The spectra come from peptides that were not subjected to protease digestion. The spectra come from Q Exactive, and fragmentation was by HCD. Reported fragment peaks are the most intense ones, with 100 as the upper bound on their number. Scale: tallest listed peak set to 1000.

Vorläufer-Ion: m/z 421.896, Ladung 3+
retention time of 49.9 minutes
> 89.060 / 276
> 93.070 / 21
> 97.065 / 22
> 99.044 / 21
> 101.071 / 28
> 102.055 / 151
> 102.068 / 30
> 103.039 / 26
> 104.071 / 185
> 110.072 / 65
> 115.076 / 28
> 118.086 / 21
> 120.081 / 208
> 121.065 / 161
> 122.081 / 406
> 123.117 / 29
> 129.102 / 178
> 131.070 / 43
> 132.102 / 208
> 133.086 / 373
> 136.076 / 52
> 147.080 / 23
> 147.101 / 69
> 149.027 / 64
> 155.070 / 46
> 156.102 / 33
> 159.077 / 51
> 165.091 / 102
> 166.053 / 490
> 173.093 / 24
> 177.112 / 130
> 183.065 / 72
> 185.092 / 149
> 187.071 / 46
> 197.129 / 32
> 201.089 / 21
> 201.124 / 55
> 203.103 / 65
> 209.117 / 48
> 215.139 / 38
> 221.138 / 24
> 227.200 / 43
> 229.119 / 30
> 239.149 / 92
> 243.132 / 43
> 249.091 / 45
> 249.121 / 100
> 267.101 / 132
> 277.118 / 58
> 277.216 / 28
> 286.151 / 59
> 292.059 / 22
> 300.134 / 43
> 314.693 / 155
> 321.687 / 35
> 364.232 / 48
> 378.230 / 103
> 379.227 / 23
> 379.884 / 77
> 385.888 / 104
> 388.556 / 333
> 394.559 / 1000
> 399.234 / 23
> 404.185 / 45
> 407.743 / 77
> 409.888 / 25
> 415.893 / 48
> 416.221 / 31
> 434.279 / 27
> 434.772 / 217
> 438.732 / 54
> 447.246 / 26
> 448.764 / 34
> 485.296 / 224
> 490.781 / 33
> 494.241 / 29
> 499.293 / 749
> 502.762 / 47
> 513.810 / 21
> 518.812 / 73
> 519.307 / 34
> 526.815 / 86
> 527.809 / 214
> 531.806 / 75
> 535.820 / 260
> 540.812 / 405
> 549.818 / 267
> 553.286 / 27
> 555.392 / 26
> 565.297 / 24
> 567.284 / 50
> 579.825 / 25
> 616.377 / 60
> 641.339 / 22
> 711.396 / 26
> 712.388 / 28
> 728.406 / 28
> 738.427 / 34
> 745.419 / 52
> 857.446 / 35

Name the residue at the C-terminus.
M, methionine.

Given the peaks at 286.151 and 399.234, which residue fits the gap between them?
Spacing 113.083 -> leucine or isoleucine (L/I), residue mass 113.084.

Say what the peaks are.
y1 +M[Oxidation]	166.053
y2 +T	267.101
b2 +RE	286.151
b3 +L	399.234
b5++ +RS	321.687
b6++ +I	378.230
b7++ +I	434.772
b8++ +E	499.293
b9++ +T	549.818
y2-CH4SO	203.103
y2-H2O	249.091
b6-NH3	738.427
b8-NH3++	490.781
b9-H2O++	540.812
parent-H2O+++	415.893
parent-NH3+++	416.221
E immonium	102.055

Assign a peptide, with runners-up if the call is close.
RELRSIIETM[Oxidation] (confidence 99%)